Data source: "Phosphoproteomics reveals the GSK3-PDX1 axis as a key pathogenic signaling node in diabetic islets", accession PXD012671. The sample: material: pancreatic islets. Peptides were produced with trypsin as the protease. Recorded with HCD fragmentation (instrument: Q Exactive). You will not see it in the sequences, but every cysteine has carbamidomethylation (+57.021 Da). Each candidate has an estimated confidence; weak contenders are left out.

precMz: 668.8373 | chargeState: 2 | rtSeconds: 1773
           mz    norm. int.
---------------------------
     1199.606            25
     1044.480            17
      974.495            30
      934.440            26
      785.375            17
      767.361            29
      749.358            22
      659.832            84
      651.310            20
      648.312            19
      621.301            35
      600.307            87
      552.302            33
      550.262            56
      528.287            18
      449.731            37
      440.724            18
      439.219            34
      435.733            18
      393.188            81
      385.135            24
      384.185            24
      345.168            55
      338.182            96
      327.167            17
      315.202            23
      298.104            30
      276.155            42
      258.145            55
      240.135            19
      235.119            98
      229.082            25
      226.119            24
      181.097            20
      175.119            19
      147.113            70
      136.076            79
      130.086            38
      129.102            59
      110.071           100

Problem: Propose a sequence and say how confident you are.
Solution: HPQAHVDIYEK (confidence 0.99)

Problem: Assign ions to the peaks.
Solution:
- imm. H, 110.071
- y(1)-18, 129.102
- y(1)-17, 130.086
- imm. Y, 136.076
- y(1), 147.113
- int(PQ), 226.119
- b(2), 235.119
- y(2)-18, 258.145
- y(2), 276.155
- b(3)-18, 345.168
- b(7)-18^2+, 384.185
- b(7)^2+, 393.188
- y(3), 439.219
- b(8)-18^2+, 440.724
- b(8)^2+, 449.731
- y(4), 552.302
- y(10)^2+, 600.307
- int(PQAHVD), 648.312
- p-18^2+, 659.832
- b(7)-18, 767.361
- b(7), 785.375
- y(8), 974.495
- y(10), 1199.606

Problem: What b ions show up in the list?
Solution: b2, b7 and b8.

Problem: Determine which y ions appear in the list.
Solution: y1, y2, y3, y4, y8 and y10.